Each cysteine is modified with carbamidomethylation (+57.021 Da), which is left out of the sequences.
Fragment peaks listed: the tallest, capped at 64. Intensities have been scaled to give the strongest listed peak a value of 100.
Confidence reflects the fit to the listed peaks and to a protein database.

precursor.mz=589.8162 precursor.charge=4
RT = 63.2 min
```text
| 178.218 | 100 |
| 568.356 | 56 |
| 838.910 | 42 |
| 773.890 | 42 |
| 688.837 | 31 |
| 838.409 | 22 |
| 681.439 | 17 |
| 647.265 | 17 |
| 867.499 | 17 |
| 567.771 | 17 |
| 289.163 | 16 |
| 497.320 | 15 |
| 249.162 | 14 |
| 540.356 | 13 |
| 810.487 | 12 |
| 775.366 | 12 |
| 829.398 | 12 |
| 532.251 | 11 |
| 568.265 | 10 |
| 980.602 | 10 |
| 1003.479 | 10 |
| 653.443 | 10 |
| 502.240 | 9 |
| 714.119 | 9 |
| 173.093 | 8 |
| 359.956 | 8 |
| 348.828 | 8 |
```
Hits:
- RVLQALEGLK[+114.0429]MVEKDQDGGR - 0.99
Modified residues: a diglycine remnant of ubiquitin on K10 | Chemical formula: C98H170N32O33S | Error: +1.2 ppm | Bonds covered: 12 of 19 | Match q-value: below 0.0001 | Protein match: Small ribosomal subunit protein eS19 (RPS19, P39019) | Location: 102-121 | Organism: Homo sapiens | Order taken from the database: R1-Q4, V12-E13, Q16-D17, G18-R20
Interpreted peaks:
```text
| 178.218 | 100 | "unassigned"
| 568.356 | 56 | "b5"
| 838.910 | 42 | "y14(2+)+i"
| 773.890 | 42 | "y13(2+)"
| 688.837 | 31 | "y11(2+)"
| 838.409 | 22 | "y14(2+)"
| 681.439 | 17 | "b6"
| 647.265 | 17 | "y6"
| 867.499 | 17 | "b8"
| 567.771 | 17 | "y10(2+)"
| 289.163 | 16 | "y3"
| 497.320 | 15 | "b4"
| 249.162 | 14 | "b4(2+)"
| 540.356 | 13 | "unassigned"
| 810.487 | 12 | "b7"
| 775.366 | 12 | "y7"
| 829.398 | 12 | "y14-H2O(2+)"
| 532.251 | 11 | "y5"
| 568.265 | 10 | "unassigned"
| 980.602 | 10 | "b9"
| 1003.479 | 10 | "y9"
| 653.443 | 10 | "a6"
| 502.240 | 9 | "y9(2+)"
| 714.119 | 9 | "unassigned"
| 173.093 | 8 | "unassigned"
| 359.956 | 8 | "unassigned"
| 348.828 | 8 | "unassigned"
```

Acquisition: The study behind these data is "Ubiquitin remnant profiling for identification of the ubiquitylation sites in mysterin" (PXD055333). Taxon: Homo sapiens. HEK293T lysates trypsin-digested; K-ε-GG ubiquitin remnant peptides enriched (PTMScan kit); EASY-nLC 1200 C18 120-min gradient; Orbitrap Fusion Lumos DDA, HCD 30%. The sample: strain: HEK293T; material: cells; genotype: mysterin ATPase mutant (K2426A/K2775A) overexpression; extract: K-ε-GG ubiquitin remnant peptide enrichment. The sample was digested using trypsin. MS2 spectra: HCD, acquired on Orbitrap Fusion Lumos.